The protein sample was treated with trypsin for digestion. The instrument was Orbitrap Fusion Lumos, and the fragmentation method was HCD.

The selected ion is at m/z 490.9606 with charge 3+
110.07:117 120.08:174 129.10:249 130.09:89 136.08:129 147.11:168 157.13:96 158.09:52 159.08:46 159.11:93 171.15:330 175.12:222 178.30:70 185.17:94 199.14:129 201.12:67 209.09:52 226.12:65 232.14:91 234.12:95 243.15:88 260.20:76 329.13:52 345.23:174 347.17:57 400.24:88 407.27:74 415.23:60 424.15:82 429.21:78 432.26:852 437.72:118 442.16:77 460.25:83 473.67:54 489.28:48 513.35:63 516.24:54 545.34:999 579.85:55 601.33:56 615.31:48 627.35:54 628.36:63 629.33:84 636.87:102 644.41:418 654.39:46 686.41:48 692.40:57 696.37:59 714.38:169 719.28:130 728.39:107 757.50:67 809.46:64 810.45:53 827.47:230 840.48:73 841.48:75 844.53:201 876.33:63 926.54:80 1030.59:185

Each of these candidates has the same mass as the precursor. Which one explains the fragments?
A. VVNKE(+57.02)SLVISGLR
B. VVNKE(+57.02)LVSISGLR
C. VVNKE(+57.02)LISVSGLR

A, peptide VVNKE(+57.02)SLVISGLR.

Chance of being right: 0.85
What each peak is:
* 175.12 = y1
* 345.23 = y3
* 432.26 = y4
* 545.34 = y5
* 644.41 = y6
* 757.50 = y7
* 844.53 = y8
* 1030.59 = y9
* 579.85 = y10^2+
* 636.87 = y11^2+
* 686.41 = y12^2+
* 199.14 = b2
* 627.35 = b5
* 714.38 = b6
* 827.47 = b7
* 926.54 = b8
* 158.09 = y1-NH3
* 415.23 = y4-NH3
* 628.36 = y11-NH3^2+
* 696.37 = b6-H2O
* 809.46 = b7-H2O
* 171.15 = a2
* 201.12 = internal SL
* 243.15 = internal NK
* 429.21 = internal NKE(+57.02)
* 516.24 = internal NKE(+57.02)S